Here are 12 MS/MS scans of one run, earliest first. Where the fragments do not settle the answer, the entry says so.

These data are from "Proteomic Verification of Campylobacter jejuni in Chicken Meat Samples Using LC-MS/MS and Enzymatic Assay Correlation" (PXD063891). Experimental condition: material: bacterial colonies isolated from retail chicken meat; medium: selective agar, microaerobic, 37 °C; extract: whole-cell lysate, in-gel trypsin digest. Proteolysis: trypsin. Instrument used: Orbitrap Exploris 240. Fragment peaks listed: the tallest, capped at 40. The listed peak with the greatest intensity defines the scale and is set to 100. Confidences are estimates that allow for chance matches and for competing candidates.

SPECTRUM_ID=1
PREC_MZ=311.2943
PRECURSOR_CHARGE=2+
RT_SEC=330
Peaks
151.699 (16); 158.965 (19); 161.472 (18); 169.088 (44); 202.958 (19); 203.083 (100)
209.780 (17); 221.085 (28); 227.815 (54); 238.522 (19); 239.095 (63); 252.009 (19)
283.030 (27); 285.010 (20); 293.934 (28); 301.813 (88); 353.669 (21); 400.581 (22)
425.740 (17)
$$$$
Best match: no peptide assigned

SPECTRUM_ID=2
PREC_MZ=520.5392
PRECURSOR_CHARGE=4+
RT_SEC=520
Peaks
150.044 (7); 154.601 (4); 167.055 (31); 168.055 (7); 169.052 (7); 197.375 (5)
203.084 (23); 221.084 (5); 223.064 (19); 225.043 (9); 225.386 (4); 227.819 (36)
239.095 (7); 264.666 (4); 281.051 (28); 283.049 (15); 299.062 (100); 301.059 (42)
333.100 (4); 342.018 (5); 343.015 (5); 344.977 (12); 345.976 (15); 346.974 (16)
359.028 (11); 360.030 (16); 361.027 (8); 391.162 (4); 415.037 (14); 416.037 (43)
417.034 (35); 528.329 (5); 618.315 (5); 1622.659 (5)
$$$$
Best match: no peptide assigned

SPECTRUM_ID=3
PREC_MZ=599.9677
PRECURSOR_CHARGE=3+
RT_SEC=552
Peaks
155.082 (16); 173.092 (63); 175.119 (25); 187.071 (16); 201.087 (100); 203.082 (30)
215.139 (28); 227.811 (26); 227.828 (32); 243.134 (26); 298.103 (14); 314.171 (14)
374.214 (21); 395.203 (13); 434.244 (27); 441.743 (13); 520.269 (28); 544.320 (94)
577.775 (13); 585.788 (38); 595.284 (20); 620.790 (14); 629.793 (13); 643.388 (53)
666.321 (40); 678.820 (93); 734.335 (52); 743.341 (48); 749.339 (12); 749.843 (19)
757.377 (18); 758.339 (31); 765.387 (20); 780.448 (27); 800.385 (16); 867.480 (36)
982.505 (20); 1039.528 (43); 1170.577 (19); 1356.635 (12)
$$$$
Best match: FHSSASALDLPEPDRR
Match confidence: 50%
Not ruled out: none of these (50%)
What each peak is: y1 = 175.119 | y7^2 = 441.743 | b14^2 = 734.335 | y14^2 = 757.377

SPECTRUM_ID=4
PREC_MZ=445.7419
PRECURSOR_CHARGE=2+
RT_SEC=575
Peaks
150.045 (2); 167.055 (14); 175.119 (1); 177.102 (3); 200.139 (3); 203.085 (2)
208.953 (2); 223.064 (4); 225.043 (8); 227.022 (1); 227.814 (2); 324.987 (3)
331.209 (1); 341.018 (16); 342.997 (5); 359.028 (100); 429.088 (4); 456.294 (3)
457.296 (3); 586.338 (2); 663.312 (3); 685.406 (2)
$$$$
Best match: VKEMVER
Match confidence: 40%
Not ruled out: none of these (60%)
What each peak is: y1 = 175.119 | y5 = 663.312

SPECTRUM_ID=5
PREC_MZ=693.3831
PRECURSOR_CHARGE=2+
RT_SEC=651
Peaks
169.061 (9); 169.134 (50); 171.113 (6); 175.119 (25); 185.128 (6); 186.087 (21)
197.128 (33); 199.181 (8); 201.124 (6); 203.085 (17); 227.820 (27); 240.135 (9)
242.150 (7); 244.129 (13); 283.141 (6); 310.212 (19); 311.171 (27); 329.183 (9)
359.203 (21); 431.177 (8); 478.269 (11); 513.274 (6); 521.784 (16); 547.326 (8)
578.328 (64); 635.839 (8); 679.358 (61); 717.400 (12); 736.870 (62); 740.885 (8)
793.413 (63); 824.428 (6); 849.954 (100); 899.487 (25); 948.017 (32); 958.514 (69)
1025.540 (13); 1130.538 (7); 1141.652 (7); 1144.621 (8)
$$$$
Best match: AAVSVPMTAAALGAR
Match confidence: 70%
Not ruled out: none of these (30%)
What each peak is: y1 = 175.119 | b3 = 242.150 | b4-18 = 311.171 | b4 = 329.183 | y10 = 958.514 | y12 = 1144.621

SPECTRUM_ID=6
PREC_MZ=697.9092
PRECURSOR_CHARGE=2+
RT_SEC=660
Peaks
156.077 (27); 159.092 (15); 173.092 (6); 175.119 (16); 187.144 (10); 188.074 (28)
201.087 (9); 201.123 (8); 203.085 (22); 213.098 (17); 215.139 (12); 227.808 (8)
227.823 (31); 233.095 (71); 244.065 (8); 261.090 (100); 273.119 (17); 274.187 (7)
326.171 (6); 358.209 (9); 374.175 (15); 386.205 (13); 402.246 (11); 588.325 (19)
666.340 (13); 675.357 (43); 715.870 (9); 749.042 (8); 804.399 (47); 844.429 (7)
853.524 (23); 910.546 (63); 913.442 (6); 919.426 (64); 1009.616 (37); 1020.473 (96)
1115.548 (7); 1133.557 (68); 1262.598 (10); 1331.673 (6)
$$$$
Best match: ATVNVVSRGPAPVK
Match confidence: 40%
Not ruled out: none of these (60%)
What each peak is: b2 = 173.092 | a4 = 358.209 | b4 = 386.205 | y9 = 910.546 | y10 = 1009.616
Likely interfering peptide: MELTDESWGAVR, charge 2, m/z 697.32; its peaks: y1 = 175.119 | b2 = 261.090 | y2 = 274.187 | b3 = 374.175 | y4 = 402.246 | y5 = 588.325 | y6 = 675.357 | y7 = 804.399 | y8 = 919.426 | y9 = 1020.473 | y10 = 1133.557 | y11 = 1262.598

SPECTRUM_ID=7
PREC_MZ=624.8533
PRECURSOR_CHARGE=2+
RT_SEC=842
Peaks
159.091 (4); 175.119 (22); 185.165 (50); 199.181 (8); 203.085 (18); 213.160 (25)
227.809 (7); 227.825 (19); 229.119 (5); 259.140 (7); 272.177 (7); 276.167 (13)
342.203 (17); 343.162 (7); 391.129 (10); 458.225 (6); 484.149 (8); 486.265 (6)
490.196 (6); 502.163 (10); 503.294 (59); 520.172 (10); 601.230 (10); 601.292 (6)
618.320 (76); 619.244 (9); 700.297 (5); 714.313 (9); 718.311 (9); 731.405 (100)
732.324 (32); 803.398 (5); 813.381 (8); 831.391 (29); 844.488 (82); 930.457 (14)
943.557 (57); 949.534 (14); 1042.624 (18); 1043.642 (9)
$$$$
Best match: LWFTDVLGGLK
Match confidence: 55%
Not ruled out: M(ox)VGRALTVQTR isolated at M+1 (5%); none of these (40%)
What each peak is (top candidate): Imm-W = 159.091 | a2 = 272.177 | y7-18^2 = 342.203 | y9 = 949.534

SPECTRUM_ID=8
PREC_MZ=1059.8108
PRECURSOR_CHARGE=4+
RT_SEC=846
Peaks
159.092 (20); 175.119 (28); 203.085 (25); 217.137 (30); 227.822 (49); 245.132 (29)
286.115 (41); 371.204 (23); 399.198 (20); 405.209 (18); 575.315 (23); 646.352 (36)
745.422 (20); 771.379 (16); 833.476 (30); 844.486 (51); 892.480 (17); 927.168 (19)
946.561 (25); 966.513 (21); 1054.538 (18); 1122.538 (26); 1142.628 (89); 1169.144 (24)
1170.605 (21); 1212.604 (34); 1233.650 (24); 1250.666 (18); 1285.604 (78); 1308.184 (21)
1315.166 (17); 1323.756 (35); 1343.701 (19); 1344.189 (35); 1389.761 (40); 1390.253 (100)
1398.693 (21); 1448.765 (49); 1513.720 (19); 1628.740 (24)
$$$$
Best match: unassigned
Part of the spectrum fits: M(ox)IVMDDIYDDFVAGITER, charge 2, m/z 1059.99; its peaks: y1 = 175.119 | y3 = 405.209 | y5 = 575.315 | y6 = 646.352 | y7 = 745.422 | y10 = 1122.538 | y11 = 1285.604 | y12 = 1398.693 | y13 = 1513.720 | y14 = 1628.740

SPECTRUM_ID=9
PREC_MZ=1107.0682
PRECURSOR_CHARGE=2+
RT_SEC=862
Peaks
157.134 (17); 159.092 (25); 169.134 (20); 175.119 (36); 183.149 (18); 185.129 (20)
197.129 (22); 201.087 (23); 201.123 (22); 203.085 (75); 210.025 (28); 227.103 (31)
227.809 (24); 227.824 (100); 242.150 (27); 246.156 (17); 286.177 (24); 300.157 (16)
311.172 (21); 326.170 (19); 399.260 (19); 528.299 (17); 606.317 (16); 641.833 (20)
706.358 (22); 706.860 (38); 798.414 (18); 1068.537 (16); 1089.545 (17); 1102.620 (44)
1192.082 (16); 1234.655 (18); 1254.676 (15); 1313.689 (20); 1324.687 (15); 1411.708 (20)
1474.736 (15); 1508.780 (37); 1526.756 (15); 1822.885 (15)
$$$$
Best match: TALIEQQGQLEAELAALAGSEA
Match confidence: 60%
Not ruled out: none of these (40%)
What each peak is: y2-18 = 201.087 | b3 = 286.177 | b4 = 399.260 | b5 = 528.299 | b13 = 1411.708

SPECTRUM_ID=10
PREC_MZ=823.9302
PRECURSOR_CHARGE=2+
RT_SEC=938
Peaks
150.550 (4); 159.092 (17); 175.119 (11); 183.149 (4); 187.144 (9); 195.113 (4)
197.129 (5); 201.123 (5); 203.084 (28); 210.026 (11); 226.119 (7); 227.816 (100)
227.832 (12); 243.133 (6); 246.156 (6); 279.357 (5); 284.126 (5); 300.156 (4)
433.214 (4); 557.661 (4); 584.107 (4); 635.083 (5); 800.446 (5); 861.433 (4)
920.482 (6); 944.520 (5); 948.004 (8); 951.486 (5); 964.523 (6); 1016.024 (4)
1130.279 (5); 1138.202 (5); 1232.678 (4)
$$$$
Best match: IENVEPPTAALEHAR
Match confidence: 55%
Not ruled out: LEDRFNRWIQNR (10%); none of these (35%)
What each peak is (top candidate): y1 = 175.119 | b2 = 243.133 | y2 = 246.156 | b9 = 951.486

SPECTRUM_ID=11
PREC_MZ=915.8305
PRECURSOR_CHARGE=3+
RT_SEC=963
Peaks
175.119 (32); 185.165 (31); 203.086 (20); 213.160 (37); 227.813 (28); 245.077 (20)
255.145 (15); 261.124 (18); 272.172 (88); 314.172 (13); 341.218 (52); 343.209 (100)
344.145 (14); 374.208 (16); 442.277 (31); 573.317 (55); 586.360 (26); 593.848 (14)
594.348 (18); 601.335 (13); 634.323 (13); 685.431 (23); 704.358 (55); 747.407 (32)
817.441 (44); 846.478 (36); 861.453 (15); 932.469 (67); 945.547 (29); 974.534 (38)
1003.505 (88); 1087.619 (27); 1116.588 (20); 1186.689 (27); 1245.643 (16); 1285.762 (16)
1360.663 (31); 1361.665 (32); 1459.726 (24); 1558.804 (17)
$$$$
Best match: none found

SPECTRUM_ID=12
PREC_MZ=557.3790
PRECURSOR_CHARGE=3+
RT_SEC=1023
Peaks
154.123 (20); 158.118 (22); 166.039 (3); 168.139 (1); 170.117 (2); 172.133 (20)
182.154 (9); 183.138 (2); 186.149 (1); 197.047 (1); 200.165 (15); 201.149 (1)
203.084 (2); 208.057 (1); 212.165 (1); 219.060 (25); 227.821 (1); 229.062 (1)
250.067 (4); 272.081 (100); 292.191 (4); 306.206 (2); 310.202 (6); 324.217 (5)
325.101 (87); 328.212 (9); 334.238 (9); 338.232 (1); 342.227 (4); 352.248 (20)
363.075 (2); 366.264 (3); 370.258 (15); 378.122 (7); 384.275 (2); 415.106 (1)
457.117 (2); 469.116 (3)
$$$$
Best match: no confident match